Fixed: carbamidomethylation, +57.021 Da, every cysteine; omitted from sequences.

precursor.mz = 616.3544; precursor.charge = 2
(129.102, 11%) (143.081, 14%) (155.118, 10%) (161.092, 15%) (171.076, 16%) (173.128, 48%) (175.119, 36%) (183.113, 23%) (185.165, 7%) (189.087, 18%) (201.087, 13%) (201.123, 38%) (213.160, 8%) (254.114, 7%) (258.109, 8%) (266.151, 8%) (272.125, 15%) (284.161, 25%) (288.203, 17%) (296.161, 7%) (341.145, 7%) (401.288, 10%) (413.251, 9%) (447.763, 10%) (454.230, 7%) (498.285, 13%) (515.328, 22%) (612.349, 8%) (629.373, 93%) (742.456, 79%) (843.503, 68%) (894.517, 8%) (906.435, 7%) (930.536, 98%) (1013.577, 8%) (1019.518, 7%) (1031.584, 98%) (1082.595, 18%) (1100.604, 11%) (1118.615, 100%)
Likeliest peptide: ISTSTLNNLLR
Probability: 99%
Elemental formula: C52H94N16O18
Mass error: +0.8 ppm
Bond coverage: 10 of 10
Organism: Dehalobacter restrictus
Observed mass: 1230.694 Da
Residues the ladder does not order: none
Interpreted peaks:
* 1118.615 = y10
* 1031.584 = y9
* 930.536 = y8
* 629.373 = y5
* 742.456 = y6
* 843.503 = y7
* 173.128 = a2
* 201.123 = b2
* 175.119 = y1
* 284.161 = b3-H2O
* 183.113 = b2-H2O
* 515.328 = y4
* 189.087 = int ST
* 288.203 = y2
* 171.076 = int ST-H2O
* 161.092 = int ST-CO
* 1100.604 = y10-H2O
* 401.288 = y3
* 413.251 = y7-H2O++
* 612.349 = y5-NH3
* 1013.577 = y9-H2O

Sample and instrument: Sample species: Dehalobacter restrictus. The proteins had been digested by trypsin. Spectra from Orbitrap Exploris 480, fragmentation method HCD.